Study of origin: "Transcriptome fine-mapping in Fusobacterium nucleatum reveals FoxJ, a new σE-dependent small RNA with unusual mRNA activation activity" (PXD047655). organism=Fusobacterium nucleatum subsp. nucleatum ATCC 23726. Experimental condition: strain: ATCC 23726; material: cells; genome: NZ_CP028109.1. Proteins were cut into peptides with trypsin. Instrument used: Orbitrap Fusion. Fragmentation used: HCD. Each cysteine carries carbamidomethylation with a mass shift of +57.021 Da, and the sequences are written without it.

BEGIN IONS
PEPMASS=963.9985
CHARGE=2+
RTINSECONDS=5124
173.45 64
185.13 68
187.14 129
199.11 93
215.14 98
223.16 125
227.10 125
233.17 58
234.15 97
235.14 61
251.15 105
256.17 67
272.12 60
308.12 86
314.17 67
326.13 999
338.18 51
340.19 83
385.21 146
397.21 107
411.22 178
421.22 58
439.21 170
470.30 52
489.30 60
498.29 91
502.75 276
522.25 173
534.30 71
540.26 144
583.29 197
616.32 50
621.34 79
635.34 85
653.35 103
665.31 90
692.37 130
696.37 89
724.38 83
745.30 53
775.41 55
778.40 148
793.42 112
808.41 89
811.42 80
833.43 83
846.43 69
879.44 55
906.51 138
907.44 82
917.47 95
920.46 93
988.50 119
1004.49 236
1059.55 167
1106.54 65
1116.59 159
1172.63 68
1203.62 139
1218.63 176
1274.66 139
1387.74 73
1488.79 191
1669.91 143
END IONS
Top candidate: MGHITLASPVSHIWYSK
Confidence in the match: 0.99
Formula: C89H135N23O23S
Precursor mass error: +0.1 ppm
Intensity explained: 55%
Cleavages seen: 12 of 16
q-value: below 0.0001
Protein match: DNA-directed RNA polymerase subunit beta' (rpoC, Q8RHI7)
Taxon: Fusobacterium nucleatum
Observed mass: 1925.982 Da
Residues whose order the peaks leave open: M1-H3, P9-V10, S16-K17
Annotation: 185.13 is internal LA | 187.14 is internal IT-CO | 215.14 is internal IT | 223.16 is internal HI-CO | 234.15 is y2 | 251.15 is internal HI | 308.12 is b3-H2O | 326.13 is b3 | 338.18 is internal SHI | 397.21 is y3 | 411.22 is a4 | 421.22 is internal PVSH | 439.21 is b4 | 522.25 is b5-H2O | 534.30 is internal PVSHI | 540.26 is b5 | 583.29 is y4 | 616.32 is b12++ | 635.34 is b6-H2O | 653.35 is b6 | 696.37 is y5 | 724.38 is b7 | 811.42 is b8 | 833.43 is y6 | 920.46 is y7 | 1116.59 is y9 | 1203.62 is y10 | 1274.66 is y11 | 1387.74 is y12 | 1488.79 is y13